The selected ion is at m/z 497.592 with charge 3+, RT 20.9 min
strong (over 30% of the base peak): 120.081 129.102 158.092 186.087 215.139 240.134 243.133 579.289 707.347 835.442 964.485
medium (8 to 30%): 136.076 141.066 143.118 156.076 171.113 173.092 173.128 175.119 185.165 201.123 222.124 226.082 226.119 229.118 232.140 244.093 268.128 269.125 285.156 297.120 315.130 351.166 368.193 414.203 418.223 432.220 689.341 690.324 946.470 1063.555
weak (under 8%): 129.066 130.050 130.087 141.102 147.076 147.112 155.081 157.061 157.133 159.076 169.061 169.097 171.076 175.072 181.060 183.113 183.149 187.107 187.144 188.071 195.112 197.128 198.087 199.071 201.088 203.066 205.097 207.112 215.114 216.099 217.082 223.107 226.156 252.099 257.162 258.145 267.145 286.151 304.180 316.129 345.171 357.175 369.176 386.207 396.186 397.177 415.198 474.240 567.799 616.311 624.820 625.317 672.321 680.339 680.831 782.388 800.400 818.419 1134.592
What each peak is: 175.119 [y1 +R], 232.140 [y2 +G], 432.220 [y4 +EA], 579.289 [y5 +F], 707.347 [y6 +Q], 835.442 [y7 +K], 418.223 [y7^2+], 964.485 [y8 +E], 1063.555 [y9 +V], 1134.592 [y10 +A], 567.799 [y10^2+], 624.820 [y11^2+ +N], 689.341 [y12^2+ +E], 243.133 [b2 +IE], 357.175 [b3 +N], 158.092 [y1-17], 215.114 [y2-17], 286.151 [y3-17], 415.198 [y4-17], 690.324 [y6-17], 345.171 [y6-18^2+], 818.419 [y7-17], 946.470 [y8-18], 616.311 [y11-17^2+], 680.339 [y12-18^2+], 680.831 [y12-17^2+], 215.139 [a2], 129.066 [int AG], 143.118 [int AV-28], 171.113 [int AV], 173.092 [int EA-28], 186.087 [int NA], 201.088 [int EA], 201.123 [int VE-28], 216.099 [int EN-28], 226.082 [int EN-18], 229.118 [int VE], 240.134 [int EK-18], 244.093 [int EN], 257.162 [int KQ], 258.145 [int EK], 285.156 [int NAV], 297.120 [int ENA-18], 315.130 [int ENA], 120.081 [imm(F)], 625.317 [y11^2+ isotope]
Ranking:
- IENAVEKQFEAGR - 0.99
Modified residues: none; Chemical formula: C64H103N19O22; Calculated monoisotopic mass: 1489.7525 Da; Bond coverage: 11 of 12; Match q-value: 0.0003; Observed mass: 1489.754 Da

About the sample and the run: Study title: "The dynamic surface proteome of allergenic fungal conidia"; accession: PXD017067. The sample: organism: Alternaria alternata; material: resting conidia. The enzyme used for digestion was trypsin. The mass spectrometer was Q Exactive.